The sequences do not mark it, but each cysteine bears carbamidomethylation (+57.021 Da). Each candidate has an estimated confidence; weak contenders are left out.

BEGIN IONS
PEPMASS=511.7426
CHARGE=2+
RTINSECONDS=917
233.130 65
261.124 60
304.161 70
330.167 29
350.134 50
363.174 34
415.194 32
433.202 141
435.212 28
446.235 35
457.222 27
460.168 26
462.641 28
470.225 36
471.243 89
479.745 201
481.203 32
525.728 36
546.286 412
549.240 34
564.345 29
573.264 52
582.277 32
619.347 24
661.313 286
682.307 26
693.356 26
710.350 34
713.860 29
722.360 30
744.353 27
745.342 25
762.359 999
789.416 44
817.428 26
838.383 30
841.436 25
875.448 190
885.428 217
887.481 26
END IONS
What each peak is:
m/z 762.359: y6
m/z 546.286: y4
m/z 661.313: y5
m/z 479.745: precursor-CH4SO^2
m/z 875.448: y7
m/z 433.202: y3
m/z 304.161: y2
m/z 233.130: a2
m/z 261.124: b2
m/z 415.194: y3-H2O
m/z 330.167: internal ITD
m/z 744.353: y6-H2O
m/z 745.342: y6-NH3
Sequence: M(ox)ITDLEER
Match confidence: 99%
Modifications: oxidation on M1
Molecular formula: C41H71N11O17S
Calculated monoisotopic mass: 1021.4750 Da
Share of listed intensity explained: 70%
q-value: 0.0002
Species: Homo sapiens
Cleavage: one end was not made by the enzyme
Residues the ladder does not order: E7-R8

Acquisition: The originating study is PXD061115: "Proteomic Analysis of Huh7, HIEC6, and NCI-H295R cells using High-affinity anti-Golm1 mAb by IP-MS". The sample was sourced from Homo sapiens. Conditions of this sample: strain: NCI-H295R; treatment: control IgG pull-down; extract: immunoprecipitation. The digesting enzyme was trypsin. Spectrometer: Bruker Daltonics timsTOF series.